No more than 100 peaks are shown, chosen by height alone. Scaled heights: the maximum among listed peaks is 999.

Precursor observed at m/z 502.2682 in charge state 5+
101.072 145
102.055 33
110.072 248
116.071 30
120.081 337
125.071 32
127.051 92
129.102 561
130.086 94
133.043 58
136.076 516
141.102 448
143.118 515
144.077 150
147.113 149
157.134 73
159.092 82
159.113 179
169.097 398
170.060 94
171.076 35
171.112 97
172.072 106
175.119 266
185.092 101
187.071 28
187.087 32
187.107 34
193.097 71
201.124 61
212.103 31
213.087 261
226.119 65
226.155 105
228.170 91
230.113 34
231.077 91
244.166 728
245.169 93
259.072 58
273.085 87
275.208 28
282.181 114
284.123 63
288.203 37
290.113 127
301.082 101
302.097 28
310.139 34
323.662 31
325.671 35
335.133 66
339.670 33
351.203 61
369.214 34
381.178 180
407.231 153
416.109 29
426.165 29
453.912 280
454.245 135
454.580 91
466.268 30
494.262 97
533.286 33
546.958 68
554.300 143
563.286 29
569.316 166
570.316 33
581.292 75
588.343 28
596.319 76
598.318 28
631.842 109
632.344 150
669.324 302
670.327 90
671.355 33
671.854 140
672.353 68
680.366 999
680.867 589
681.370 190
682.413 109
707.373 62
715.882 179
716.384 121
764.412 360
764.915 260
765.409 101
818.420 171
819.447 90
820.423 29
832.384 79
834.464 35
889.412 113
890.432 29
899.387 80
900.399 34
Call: GLPDPALSTQPAPASREHLGSHIR
P(correct): 90%
Molecular formula: C108H175N35O34
Error: +0.2 ppm
Source protein: Pro-interleukin-16 (IL16, Q14005)
Protein's organism: Homo sapiens
Annotation:
175.119	y1
288.203	y2
569.316	y5
596.319	y10^2+
631.842	y11^2+
680.366	y12^2+
453.912	y12^3+
715.882	y13^2+
764.412	y14^2+
171.112	b2
671.355	y12-H2O^2+
671.854	y12-NH3^2+
707.373	y13-NH3^2+
143.118	a2
282.181	internal-PAL
284.123	internal-DPA
310.139	internal-PDP
369.214	internal-PALS
381.178	internal-PDPA
494.262	internal-PDPAL
581.292	internal-PDPALS
598.318	internal-PALSTQ
101.072	immonium Q
102.055	immonium E
110.072	immonium H
454.245	y12^3+ M+1
454.580	y12^3+ M+2
570.316	y5 M+1
632.344	y11^2+ M+1
672.353	y12-NH3^2+ M+1
680.867	y12^2+ M+1
681.370	y12^2+ M+2
716.384	y13^2+ M+1
764.915	y14^2+ M+1

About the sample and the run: Sample species: Homo sapiens. Experimental condition: material: peripheral blood mononuclear cells; treatment: inflammatory stimulation; extract: cytoplasmic protein fraction; method: Q Exactive, shotgun LC-MS/MS. The proteins underwent trypsin digestion. Fragmentation was done with HCD.